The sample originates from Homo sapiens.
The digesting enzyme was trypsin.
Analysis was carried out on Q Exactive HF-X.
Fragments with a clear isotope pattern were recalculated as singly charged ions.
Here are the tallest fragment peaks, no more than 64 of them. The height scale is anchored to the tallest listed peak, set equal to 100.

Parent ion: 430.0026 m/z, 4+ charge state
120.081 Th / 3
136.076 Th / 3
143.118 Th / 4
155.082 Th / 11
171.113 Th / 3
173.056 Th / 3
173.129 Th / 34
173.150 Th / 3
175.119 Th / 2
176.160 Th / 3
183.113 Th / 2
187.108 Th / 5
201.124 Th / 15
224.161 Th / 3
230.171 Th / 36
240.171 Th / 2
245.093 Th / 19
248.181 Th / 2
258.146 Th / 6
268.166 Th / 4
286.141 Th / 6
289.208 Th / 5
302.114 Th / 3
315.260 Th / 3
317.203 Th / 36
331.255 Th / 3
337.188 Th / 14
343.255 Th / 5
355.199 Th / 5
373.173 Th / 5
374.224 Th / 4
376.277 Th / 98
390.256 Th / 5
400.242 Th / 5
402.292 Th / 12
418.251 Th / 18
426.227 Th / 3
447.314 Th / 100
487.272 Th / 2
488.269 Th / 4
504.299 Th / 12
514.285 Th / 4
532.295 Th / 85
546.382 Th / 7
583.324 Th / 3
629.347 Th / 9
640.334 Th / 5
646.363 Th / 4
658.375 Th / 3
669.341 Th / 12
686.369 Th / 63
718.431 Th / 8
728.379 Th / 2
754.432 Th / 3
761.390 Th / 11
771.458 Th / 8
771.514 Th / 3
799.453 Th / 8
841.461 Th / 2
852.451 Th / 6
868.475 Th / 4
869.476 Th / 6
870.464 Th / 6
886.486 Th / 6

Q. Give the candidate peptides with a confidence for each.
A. (tmt)-STNPGISIGDVAK(tmt) (0.99)

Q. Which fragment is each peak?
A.
ion	m/z
y1	376.277
y2	447.314
y2++	224.161
y3	546.382
y5	718.431
b1	317.203
b2	418.251
b3	532.295
b4	629.347
b5	686.369
b6	799.453
b7	886.486
b2-H2O	400.242
b3-H2O	514.285
b5-NH3	669.341
b7-H2O	868.475
a1	289.208
a2	390.256
a3	504.299
a5	658.375
a6	771.458
internal GI-CO	143.118
internal PG	155.082
internal GI	171.113
internal GD	173.056
internal IS-CO	173.129
internal IS-H2O	183.113
internal IS	201.124
internal GIS	258.146
internal PGI	268.166
internal IGD	286.141
internal PGIS	355.199
internal SIGD	373.173
cleaved tag	230.171

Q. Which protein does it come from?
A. High mobility group protein B3 (HMGB3, O15347), residues 113 to 125.